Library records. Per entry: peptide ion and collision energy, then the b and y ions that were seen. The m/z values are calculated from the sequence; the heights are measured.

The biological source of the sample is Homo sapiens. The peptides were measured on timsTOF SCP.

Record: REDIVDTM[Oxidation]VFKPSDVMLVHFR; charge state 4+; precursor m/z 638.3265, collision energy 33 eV
230.13|1000 "y3++"
401.18|373 "b3+"
459.25|359 "y3+"
508.77|732 "y8++"
514.26|354 "b4+"
558.31|402 "y4+"
600.81|512 "y10++"
613.33|378 "b5+"
671.40|249 "y5+"
787.93|383 "y13++"
825.40|278 "b14++"
829.41|440 "b7+"
861.45|306 "y14++"
969.48|368 "y16++"
976.44|306 "b8+"
1200.62|115 "y10+"

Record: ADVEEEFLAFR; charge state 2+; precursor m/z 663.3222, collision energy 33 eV
506.31|1000 "y4+"
544.22|915 "b5+"
653.38|708 "y5+"
782.42|488 "y6+"
911.46|1000 "y7+"
1040.50|915 "y8+"

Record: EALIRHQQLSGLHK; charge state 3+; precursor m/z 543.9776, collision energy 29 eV
284.17|404 "y2+"
292.18|609 "b5++"
314.17|1000 "b3+"
327.70|960 "y6++"
424.74|980 "b7++"
454.28|358 "y4+"
455.76|702 "y8++"
488.77|616 "b8++"
524.29|589 "y9++"
541.31|649 "y5+"
545.31|689 "b9++"
583.36|530 "b5+"
588.83|814 "b10++"
602.34|569 "y10++"
654.39|384 "y6+"
658.88|940 "y11++"
673.88|623 "b12++"
715.42|828 "y12++"
720.42|424 "b6+"
742.41|437 "b13++"
750.94|497 "y13++"
782.45|298 "y7+"

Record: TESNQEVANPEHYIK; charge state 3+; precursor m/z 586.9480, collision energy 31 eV
231.10|598 "b2+"
318.13|237 "b3+"
393.71|487 "y6++"
423.26|295 "y3+"
432.17|491 "b4+"
450.73|674 "y7++"
486.25|616 "y8++"
535.79|491 "y9++"
560.23|375 "b5+"
560.32|228 "y4+"
600.31|487 "y10++"
664.34|375 "y11++"
689.27|562 "b6+"
689.36|165 "y5+"
721.36|326 "y12++"
750.32|531 "b13++"
764.87|804 "y13++"
786.41|1000 "y6+"
788.34|237 "b7+"
829.39|464 "y14++"
859.38|245 "b8+"
900.46|509 "y7+"
971.49|371 "y8+"
1070.56|339 "y9+"
1199.52|161 "b11+"
1199.61|161 "y10+"

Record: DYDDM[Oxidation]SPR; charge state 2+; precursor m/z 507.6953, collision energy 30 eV
272.17|271 "y2+"
279.10|387 "b2+"
359.20|366 "y3+"
394.12|440 "b3+"
506.24|547 "y4+"
509.15|362 "b4+"
621.27|1000 "y5+"
736.29|967 "y6+"

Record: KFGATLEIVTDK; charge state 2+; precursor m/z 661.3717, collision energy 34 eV
262.14|320 "y2+"
276.17|540 "b2+"
363.19|1000 "y3+"
404.23|449 "b4+"
462.26|337 "y4+"
505.28|438 "b5+"
575.34|371 "y5+"
618.36|461 "b6+"
704.38|259 "y6+"
747.40|433 "b7+"
817.47|242 "y7+"
860.49|528 "b8+"
918.51|472 "y8+"
989.55|135 "y9+"
1046.57|579 "y10+"
1060.60|534 "b10+"
1175.63|197 "b11+"
1193.64|596 "y11+"

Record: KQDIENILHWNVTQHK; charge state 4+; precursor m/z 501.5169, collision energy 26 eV
372.19|479 "b3+"
485.27|408 "b4+"
513.28|434 "y4+"
525.27|388 "y8++"
614.31|311 "b5+"
638.35|424 "y10++"
695.37|1000 "y11++"
726.39|403 "y6+"
728.36|97 "b6+"
912.47|424 "y7+"

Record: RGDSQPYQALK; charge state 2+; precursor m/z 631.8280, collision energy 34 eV
260.20|624 "y2+"
331.23|442 "y3+"
416.19|446 "b4+"
459.29|255 "y4+"
544.25|1000 "b5+"
622.36|229 "y5+"
719.41|364 "y6+"
804.36|364 "b7+"
932.42|346 "b8+"
934.50|216 "y8+"
1003.46|286 "b9+"
1116.54|372 "b10+"

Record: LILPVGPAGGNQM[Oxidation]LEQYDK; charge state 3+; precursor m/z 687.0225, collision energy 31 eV
227.18|484 "b2+"
262.14|366 "y2+"
340.26|640 "b3+"
398.20|919 "y6++"
425.20|758 "y3+"
437.31|168 "b4+"
471.72|584 "y7++"
535.74|1000 "y8++"
536.38|863 "b5+"
553.26|534 "y4+"
592.77|565 "y9++"
593.40|248 "b6+"
621.28|348 "y10++"
649.79|565 "y11++"
682.30|565 "y5+"
733.83|671 "y13++"
762.34|428 "y14++"
795.39|286 "y6+"
811.88|615 "y15++"
860.40|727 "y16++"
916.95|472 "y17++"
942.42|652 "y7+"
989.58|62 "b11+"

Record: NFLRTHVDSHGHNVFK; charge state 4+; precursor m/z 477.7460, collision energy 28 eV
294.18|497 "y2+"
322.68|156 "y5++"
351.19|61 "y6++"
375.20|531 "b3+"
393.25|687 "y3+"
419.72|497 "y7++"
463.24|1000 "y8++"
492.26|704 "b8++"
507.29|609 "y4+"
520.75|788 "y9++"
531.30|285 "b4+"
535.77|609 "b9++"
604.30|531 "b10++"
632.35|196 "b5+"
632.81|570 "b11++"
644.35|413 "y5+"
689.34|408 "y12++"
701.34|536 "b12++"
701.37|436 "y6+"
758.36|575 "b13++"
769.41|771 "b6+"
807.90|754 "b14++"
838.43|307 "y7+"
983.51|346 "b8+"

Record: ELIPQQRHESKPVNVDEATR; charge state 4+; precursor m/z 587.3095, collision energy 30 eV
347.20|1000 "y3+"
476.25|970 "y4+"
591.27|798 "y5+"
690.34|616 "y6+"
804.38|576 "y7+"
883.45|889 "y15++"
947.48|818 "y16++"
1000.51|565 "y9+"
1000.51|263 "b17++"

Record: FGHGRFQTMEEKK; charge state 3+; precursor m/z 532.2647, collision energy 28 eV
275.21|452 "y2+"
342.16|447 "b3+"
404.25|433 "y3+"
466.23|502 "b8++"
531.75|120 "b9++"
533.29|300 "y4+"
596.27|548 "b10++"
627.32|484 "y10++"
660.79|1000 "b11++"
664.33|341 "y5+"
695.85|470 "y11++"
724.36|452 "y12++"
724.84|498 "b12++"
830.41|396 "b7+"
1191.54|249 "b10+"

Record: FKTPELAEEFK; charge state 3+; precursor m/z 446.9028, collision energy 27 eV
276.17|699 "b2+"
302.16|66 "b5++"
358.70|1000 "b6++"
377.22|493 "b3+"
474.27|603 "b4+"
596.32|904 "y10++"
603.31|868 "b5+"
623.30|309 "y5+"
736.39|676 "y6+"

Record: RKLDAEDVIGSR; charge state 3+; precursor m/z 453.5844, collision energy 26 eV
216.63|27 "y4++"
257.16|390 "b4++"
266.17|297 "y5++"
319.17|764 "y3+"
357.20|377 "b6++"
398.29|164 "b3+"
414.71|1000 "b7++"
432.26|968 "y4+"
464.25|522 "b8++"
513.31|401 "b4+"
520.79|286 "b9++"
531.32|141 "y5+"
584.35|448 "b5+"
646.35|533 "y6+"
713.39|326 "b6+"
775.39|167 "y7+"
828.42|515 "b7+"
846.43|117 "y8+"
927.49|297 "b8+"
961.46|218 "y9+"